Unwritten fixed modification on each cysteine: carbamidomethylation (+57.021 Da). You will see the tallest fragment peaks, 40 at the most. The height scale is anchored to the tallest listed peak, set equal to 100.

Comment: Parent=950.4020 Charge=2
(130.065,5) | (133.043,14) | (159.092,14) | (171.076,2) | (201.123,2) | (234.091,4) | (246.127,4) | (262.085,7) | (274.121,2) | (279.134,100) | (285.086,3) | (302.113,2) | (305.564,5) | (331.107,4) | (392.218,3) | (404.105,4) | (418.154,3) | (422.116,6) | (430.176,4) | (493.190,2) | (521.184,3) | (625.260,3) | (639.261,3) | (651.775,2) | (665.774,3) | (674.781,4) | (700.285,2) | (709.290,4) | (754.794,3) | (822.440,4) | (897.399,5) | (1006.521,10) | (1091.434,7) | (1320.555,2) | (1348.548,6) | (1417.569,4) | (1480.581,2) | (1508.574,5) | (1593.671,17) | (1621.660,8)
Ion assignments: 279.134 -> y2+, 392.218 -> y3+, 262.085 -> b2+, 422.116 -> b3+, 521.184 -> b4+, 1091.434 -> b10+, 639.261 -> b11++, 1348.548 -> b12+, 674.781 -> b12++, 1508.574 -> b13+, 754.794 -> b13++, 1621.660 -> b14+, 404.105 -> b3-H2O+, 665.774 -> b12-H2O++, 133.043 -> a1+, 234.091 -> a2+, 493.190 -> a4+, 1320.555 -> a12+, 1480.581 -> a13+, 1593.671 -> a14+, 246.127 -> internal CI-CO, 274.121 -> internal CI, 418.154 -> internal WAC, 159.092 -> imm. W
Call: CTCVGNGRGEWACIPY
Assignment confidence: 99%
Mods: only the fixed ones | Elemental formula: C79H118N24O25S3 | Error: +1.7 ppm | Intensity explained: 78% | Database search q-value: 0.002 | Source protein: Fibronectin (Fn1, P11276) | Protein's organism: Mus musculus | Measured neutral mass: 1898.789 Da

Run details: Sample origin: Mus musculus. Experimental condition: treatment: pulsed SILAC heavy lysine diet. Digestion of the proteins employed trypsin. How were the ions fragmented? By HCD.